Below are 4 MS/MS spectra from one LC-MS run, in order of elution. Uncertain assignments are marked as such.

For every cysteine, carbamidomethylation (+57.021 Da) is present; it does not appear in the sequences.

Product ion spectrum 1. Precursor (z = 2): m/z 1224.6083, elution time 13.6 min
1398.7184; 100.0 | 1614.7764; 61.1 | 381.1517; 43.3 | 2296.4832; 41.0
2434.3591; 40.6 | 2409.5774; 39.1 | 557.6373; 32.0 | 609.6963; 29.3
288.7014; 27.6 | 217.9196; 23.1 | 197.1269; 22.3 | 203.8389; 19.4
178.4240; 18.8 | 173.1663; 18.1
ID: DHQINLIDTPGHVDFTIEVER
Assignment confidence: uncertain
Other candidates: none close
Labelled peaks:
  1398.7184 y12
  1614.7764 y14
  381.1517 b3

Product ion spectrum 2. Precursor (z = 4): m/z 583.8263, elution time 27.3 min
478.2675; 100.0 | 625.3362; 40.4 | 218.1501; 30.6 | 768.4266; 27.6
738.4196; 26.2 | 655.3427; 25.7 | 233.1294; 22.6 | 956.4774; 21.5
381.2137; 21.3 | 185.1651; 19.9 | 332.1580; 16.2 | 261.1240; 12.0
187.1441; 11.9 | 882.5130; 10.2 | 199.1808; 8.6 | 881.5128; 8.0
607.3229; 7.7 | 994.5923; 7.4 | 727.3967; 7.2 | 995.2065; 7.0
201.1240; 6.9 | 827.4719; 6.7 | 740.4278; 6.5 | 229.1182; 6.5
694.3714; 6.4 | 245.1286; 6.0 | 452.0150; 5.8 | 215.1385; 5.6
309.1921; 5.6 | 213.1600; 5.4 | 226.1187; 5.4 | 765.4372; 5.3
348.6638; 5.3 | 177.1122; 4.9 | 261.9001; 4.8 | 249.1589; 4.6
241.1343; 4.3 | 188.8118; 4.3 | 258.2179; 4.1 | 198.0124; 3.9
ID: GGPTKVDILLDKDEIIFPYAK
Assignment confidence: probable
Other candidates: none close
Labelled peaks:
  478.2675 y4
  625.3362 y5
  218.1501 y2
  768.4266 b8
  738.4196 y6
  655.3427 b7
  233.1294 int. PY-CO
  381.2137 y3
  332.1580 int. PYA
  261.1240 int. PY
  881.5128 b9
  994.5923 b10
  201.1240 y2-NH3
  740.4278 a8
  229.1182 int. DI
  245.1286 int. FP

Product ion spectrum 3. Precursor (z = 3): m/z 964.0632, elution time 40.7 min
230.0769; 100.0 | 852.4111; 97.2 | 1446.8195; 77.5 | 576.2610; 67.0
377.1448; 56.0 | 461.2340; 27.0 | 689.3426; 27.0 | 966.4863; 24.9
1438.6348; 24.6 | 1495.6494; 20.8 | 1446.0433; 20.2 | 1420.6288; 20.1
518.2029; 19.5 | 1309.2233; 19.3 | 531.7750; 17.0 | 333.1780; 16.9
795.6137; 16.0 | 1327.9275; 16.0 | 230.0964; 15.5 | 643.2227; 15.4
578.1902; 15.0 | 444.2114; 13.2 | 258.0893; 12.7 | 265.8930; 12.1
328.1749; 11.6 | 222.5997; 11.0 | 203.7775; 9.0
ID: DNFWQMGDSGPCGPCSEIYIDQGEK
Assignment confidence: probable
Other candidates: none close
Labelled peaks:
  230.0769 b2
  852.4111 y7
  576.2610 y5
  377.1448 b3
  461.2340 y4
  689.3426 y6
  1438.6348 y12
  1495.6494 y13
  1420.6288 y12-H2O
  333.1780 y3
  230.0964 int. PC-CO
  444.2114 y4-NH3
  258.0893 int. PC

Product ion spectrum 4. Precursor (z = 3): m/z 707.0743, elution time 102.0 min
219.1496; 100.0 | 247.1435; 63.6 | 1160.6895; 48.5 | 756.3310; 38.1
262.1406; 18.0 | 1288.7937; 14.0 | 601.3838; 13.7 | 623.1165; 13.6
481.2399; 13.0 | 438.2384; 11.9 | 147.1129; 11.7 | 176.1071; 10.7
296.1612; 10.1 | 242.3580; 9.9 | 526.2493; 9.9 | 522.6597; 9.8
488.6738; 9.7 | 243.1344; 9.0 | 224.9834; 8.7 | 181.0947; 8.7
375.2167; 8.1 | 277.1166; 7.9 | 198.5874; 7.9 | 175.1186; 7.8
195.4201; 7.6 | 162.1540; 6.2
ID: VFEPGSTIKPIVYSLLLDK
Assignment confidence: probable
Other candidates: none close
Labelled peaks:
  219.1496 a2
  247.1435 b2
  1160.6895 y10
  262.1406 y2
  1288.7937 y11
  601.3838 y5
  147.1129 y1
  375.2167 y3
  277.1166 int. FE

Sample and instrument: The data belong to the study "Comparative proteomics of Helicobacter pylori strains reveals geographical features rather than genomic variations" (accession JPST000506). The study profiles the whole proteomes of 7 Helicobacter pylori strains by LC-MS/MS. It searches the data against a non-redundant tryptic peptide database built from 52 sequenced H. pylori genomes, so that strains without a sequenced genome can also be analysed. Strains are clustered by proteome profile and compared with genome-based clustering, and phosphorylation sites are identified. Sample details: organism: Helicobacter pylori. Proteolytic enzyme: trypsin.